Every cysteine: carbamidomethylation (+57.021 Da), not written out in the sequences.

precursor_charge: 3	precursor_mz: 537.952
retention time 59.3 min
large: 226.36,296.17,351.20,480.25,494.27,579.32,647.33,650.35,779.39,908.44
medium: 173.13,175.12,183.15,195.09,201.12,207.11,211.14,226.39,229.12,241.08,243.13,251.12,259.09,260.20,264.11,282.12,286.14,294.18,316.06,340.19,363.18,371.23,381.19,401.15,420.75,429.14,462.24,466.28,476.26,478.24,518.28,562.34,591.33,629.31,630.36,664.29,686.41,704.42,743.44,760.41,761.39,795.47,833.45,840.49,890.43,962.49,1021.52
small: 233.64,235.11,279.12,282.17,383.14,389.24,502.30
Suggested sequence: GHSVLPLEEAVEGFK - 0.99
Elemental formula: C73H114N18O23 | Monoisotopic mass: 1610.8304 Da | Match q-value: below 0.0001 | Species: Homo sapiens | Order not shown by the fragments: G1-H2, F14-K15
Fragment ions: 183.15 = internal-LP-28 | 195.09 = b2 | 201.12 = internal-VE-28 | 211.14 = internal-LP | 229.12 = internal-VE | 241.08 = internal-EE-18 | 243.13 = internal-LE | 259.09 = internal-EE | 264.11 = b3-18 | 282.12 = b3 | 286.14 = internal-VEG | 294.18 = y2 | 296.17 = b6^2 | 340.19 = internal-PLE | 351.20 = y3 | 363.18 = b4-18 | 381.19 = b4 | 462.24 = y4-18 | 466.28 = a5 | 476.26 = b5-18 | 480.25 = y4 | 494.27 = b5 | 579.32 = y5 | 591.33 = b6 | 650.35 = y6 | 686.41 = b7-18 | 704.42 = b7 | 761.39 = y7-18 | 779.39 = y7 | 833.45 = b8 | 890.43 = y8-18 | 908.44 = y8 | 962.49 = b9 | 1021.52 = y9

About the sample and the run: The sample analysed here came from Homo sapiens. Conditions of this sample: strain: MCF7; material: cells; extract: pan-14-3-3 immunoprecipitation. Protease used: trypsin. Fragmentation by HCD; spectra measured on Orbitrap Exploris 480.